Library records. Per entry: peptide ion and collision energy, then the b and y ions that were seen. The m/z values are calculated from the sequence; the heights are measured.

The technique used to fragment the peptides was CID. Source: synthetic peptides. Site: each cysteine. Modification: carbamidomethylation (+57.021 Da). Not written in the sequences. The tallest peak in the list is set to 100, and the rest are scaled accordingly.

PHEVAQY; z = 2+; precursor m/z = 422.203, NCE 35
```
mz=662.326 int=100 = b6
mz=182.081 int=51 = y1
mz=331.666 int=28 = b6++
mz=534.267 int=25 = b5
mz=463.230 int=20 = b4
mz=381.177 int=11 = y3
mz=310.140 int=9 = y2
mz=364.162 int=9 = b3
mz=235.119 int=5 = b2
mz=267.637 int=2 = b5++
mz=480.245 int=2 = y4
mz=609.288 int=1 = y5
```

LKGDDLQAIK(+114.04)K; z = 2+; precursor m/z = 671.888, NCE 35
```
mz=1101.590 int=100 = y9
mz=615.346 int=74 = y10++
mz=389.251 int=34 = y2
mz=814.515 int=34 = y6
mz=954.525 int=33 = b9
mz=573.372 int=29 = y4
mz=529.262 int=23 = b5
mz=1196.663 int=20 = b10
mz=929.541 int=19 = y7
mz=642.346 int=15 = b6
mz=770.404 int=15 = b7
mz=502.335 int=14 = y3
mz=414.235 int=13 = b4
mz=841.441 int=13 = b8
mz=242.186 int=11 = b2
mz=598.835 int=10 = b10++
mz=701.430 int=10 = y5
mz=1044.568 int=9 = y8
mz=551.299 int=8 = y9++
mz=299.208 int=5 = b3
mz=351.219 int=4 = y5++
mz=385.706 int=3 = b7++
mz=421.224 int=2 = b8++
mz=522.788 int=2 = y8++
mz=407.761 int=1 = y6++
```

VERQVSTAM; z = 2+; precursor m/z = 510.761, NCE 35
```
mz=436.235 int=100 = b8++
mz=871.463 int=53 = b8
mz=612.346 int=38 = b5
mz=800.426 int=25 = b7
mz=409.175 int=22 = y4
mz=221.095 int=16 = y2
mz=699.378 int=16 = b6
mz=150.058 int=9 = y1
mz=322.143 int=9 = y3
mz=461.227 int=9 = y8++
mz=792.403 int=9 = y7
mz=400.717 int=7 = b7++
mz=229.118 int=5 = b2
mz=385.219 int=5 = b3
mz=350.193 int=4 = b6++
mz=636.302 int=4 = y6
mz=396.705 int=2 = y7++
```

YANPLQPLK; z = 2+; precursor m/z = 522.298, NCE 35
```
mz=695.445 int=100 = y6
mz=809.488 int=72 = y7
mz=405.248 int=50 = y7++
mz=357.250 int=38 = y3
mz=349.151 int=37 = b3
mz=687.346 int=28 = b6
mz=235.108 int=26 = b2
mz=485.308 int=11 = y4
mz=897.483 int=8 = b8
mz=559.287 int=6 = b5
mz=880.525 int=5 = y8
mz=598.392 int=3 = y5
mz=348.226 int=2 = y6++
mz=446.203 int=1 = b4
```

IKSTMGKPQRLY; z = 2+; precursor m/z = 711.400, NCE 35
```
mz=676.378 int=100 = y5
mz=590.811 int=50 = y10++
mz=861.494 int=45 = y7
mz=620.863 int=31 = b11++
mz=746.423 int=31 = b7
mz=1180.614 int=31 = y10
mz=654.858 int=20 = y11++
mz=564.321 int=16 = b10++
mz=992.535 int=15 = y8
mz=1093.582 int=14 = y9
mz=804.473 int=9 = y6
mz=561.307 int=8 = b5
mz=547.295 int=5 = y9++
mz=451.266 int=4 = y3
mz=618.328 int=4 = b6
mz=242.186 int=3 = b2
mz=496.771 int=3 = y8++
mz=971.534 int=3 = b9
mz=1127.635 int=3 = b10
mz=329.218 int=2 = b3
mz=430.266 int=2 = b4
mz=579.325 int=2 = y4
mz=431.251 int=1 = y7++
mz=486.271 int=1 = b9++
mz=843.476 int=1 = b8
```

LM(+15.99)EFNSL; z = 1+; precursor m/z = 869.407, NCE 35
```
mz=738.313 int=100 = b6
mz=651.281 int=96 = b5
mz=537.238 int=66 = b4
mz=609.288 int=35 = y5
mz=390.169 int=32 = b3
mz=261.127 int=10 = b2
mz=756.323 int=8 = y6
mz=480.245 int=7 = y4
mz=333.177 int=3 = y3
```

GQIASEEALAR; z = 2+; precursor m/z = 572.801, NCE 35
```
mz=846.432 int=100 = y8
mz=775.394 int=58 = y7
mz=959.516 int=48 = y9
mz=688.362 int=35 = y6
mz=544.291 int=33 = y10++
mz=899.447 int=33 = b9
mz=359.240 int=31 = y3
mz=299.171 int=29 = b3
mz=246.156 int=27 = y2
mz=480.261 int=27 = y9++
mz=186.087 int=23 = b2
mz=370.208 int=23 = b4
mz=786.363 int=23 = b8
mz=970.484 int=23 = b10
mz=457.241 int=19 = b5
mz=175.119 int=17 = y1
mz=430.277 int=17 = y4
mz=559.320 int=17 = y5
mz=715.326 int=15 = b7
mz=423.719 int=8 = y8++
mz=586.283 int=8 = b6
mz=388.201 int=4 = y7++
```

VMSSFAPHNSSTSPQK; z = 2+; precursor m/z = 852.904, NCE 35
```
mz=1082.522 int=100 = y10
mz=737.850 int=24 = y14++
mz=1153.560 int=23 = y11
mz=541.765 int=9 = y10++
mz=1333.584 int=9 = b13
mz=372.224 int=7 = y3
mz=734.368 int=7 = y7
mz=694.334 int=6 = y13++
mz=985.470 int=6 = y9
mz=623.286 int=5 = b6
mz=803.370 int=5 = y15++
mz=650.818 int=4 = y12++
mz=1300.628 int=4 = y12
mz=459.256 int=3 = y4
mz=560.304 int=3 = y5
mz=577.283 int=3 = y11++
mz=647.336 int=3 = y6
mz=971.440 int=3 = b9
mz=1246.552 int=3 = b12
mz=1474.692 int=3 = y14
mz=493.239 int=2 = y9++
mz=552.249 int=2 = b5
mz=720.339 int=2 = b7
mz=1058.472 int=2 = b10
mz=1145.504 int=2 = b11
mz=1387.660 int=2 = y13
mz=1558.695 int=2 = b15
mz=318.148 int=1 = b3
mz=779.851 int=1 = b15++
```